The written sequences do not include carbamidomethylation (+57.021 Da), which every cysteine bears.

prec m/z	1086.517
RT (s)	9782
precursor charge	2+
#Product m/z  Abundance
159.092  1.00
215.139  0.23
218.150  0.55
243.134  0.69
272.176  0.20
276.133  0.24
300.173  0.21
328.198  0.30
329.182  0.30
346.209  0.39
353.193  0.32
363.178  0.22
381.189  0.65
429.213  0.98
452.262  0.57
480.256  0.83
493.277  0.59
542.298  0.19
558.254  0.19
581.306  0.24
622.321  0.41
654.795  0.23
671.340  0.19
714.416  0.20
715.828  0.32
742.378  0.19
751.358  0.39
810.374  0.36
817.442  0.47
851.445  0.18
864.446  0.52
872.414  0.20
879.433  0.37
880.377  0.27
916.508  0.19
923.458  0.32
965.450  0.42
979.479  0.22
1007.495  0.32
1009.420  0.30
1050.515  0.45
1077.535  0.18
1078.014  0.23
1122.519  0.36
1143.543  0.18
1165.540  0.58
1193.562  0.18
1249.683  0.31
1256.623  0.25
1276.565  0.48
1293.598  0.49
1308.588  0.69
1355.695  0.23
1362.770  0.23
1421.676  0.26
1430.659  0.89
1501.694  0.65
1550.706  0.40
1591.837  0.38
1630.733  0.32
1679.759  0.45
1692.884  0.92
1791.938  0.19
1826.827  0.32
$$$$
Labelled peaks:
| m/z | ion |
|---|---|
| 159.092 | imm(W) |
| 429.213 | b3 |
| 1430.659 | y12 |
| 243.134 | b2 |
| 1308.588 | b11 |
| 1501.694 | y13 |
| 493.277 | y4 |
| 1165.540 | y10 |
| 218.150 | y2 |
| 864.446 | y7 |
| 1293.598 | y11 |
| 1276.565 | y11-NH3 |
| 1679.759 | b14 |
| 1050.515 | y9 |
| 965.450 | y16^2 |
| 622.321 | y5 |
| 1550.706 | b13 |
| 751.358 | y6 |
| 346.209 | y3 |
| 879.433 | b7 |
| 1122.519 | b9 |
| 1826.827 | b15 |
| 1007.495 | b8 |
| 1630.733 | y14 |
| 715.828 | y12^2 |
| 329.182 | y3-NH3 |
| 328.198 | y3-H2O |
| 1421.676 | b12 |
| 276.133 | internal FQ |
| 215.139 | a2 |
| 654.795 | b11^2 |
| 979.479 | y8 |
| 300.173 | internal WL |
| 872.414 | y15^2 |
| 272.176 | internal WL-CO |
| 542.298 | b4 |
| 558.254 | internal EWLE |
| 671.340 | b5 |
| 742.378 | b6 |
| 1193.562 | b10 |
| 851.445 | a7 |
First choice: IEWLEAHQDADLEEFQAK
Confidence in the match: secure
Lower-ranked matches: none close
Formula: C97H142N24O33; Theoretical neutral mass: 2171.0171 Da; Matched intensity: 67%; Protein: Endoplasmic reticulum chaperone BIP (hspa5, Q7SZD3); Taxon: Danio rerio
Looks chimeric with: VGSHVTGGDIYGLVNENSLIK [z=2] - b4 381.189, b5 480.256, b6 581.306, b9 810.374, y7 817.442, y8 916.508, b10 923.458, b12 1143.543, y11 1249.683, b13 1256.623, b14 1355.695, y12 1362.770, y15 1591.837, y16 1692.884

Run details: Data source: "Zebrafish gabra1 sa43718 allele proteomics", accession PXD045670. This sample is of Danio rerio origin. Recorded for this sample: material: whole brain homogenate. Digest: trypsin. Run on Q Exactive.